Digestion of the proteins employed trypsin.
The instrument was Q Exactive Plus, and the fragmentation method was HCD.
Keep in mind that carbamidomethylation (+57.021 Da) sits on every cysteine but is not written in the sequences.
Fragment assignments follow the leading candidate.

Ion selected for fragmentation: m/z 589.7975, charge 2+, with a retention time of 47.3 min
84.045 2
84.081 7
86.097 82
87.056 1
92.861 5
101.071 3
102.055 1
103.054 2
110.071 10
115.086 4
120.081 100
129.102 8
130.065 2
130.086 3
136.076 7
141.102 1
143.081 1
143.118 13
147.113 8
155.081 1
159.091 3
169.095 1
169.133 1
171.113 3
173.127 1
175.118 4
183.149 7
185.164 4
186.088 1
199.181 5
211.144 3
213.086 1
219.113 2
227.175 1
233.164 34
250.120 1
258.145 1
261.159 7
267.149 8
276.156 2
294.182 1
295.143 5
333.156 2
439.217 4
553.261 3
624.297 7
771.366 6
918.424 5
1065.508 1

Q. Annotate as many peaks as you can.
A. 120.081 (F immonium) | 86.097 (L/I immonium) | 233.164 (a2) | 267.149 (internal FF-CO) | 129.102 (y1-H2O) | 147.113 (y1) | 624.297 (y5) | 84.081 (K-NH3 immonium) | 136.076 (Y immonium) | 261.159 (b2) | 771.366 (y6) | 295.143 (internal FF) | 918.424 (y7) | 439.217 (y3) | 130.086 (y1-NH3) | 553.261 (y4) | 84.045 (E-H2O immonium) | 276.156 (y2) | 219.113 (internal FA) | 333.156 (internal FAN) | 186.088 (internal AN) | 102.055 (E immonium) | 258.145 (y2-H2O) | 87.056 (N immonium) | 1065.508 (y8)

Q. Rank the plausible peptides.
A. {"LFFFANYEK": "99%"}

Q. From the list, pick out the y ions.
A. y1, y2, y3, y4, y5, y6, y7 and y8.

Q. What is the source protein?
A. Carboxypeptidase regulatory-like domain-containing protein (H4W19_08400, A0A7G6URU5, Pseudoxanthomonas mexicana), residues 302 to 310 (other genes whose proteins hold it: 4).

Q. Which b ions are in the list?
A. b2.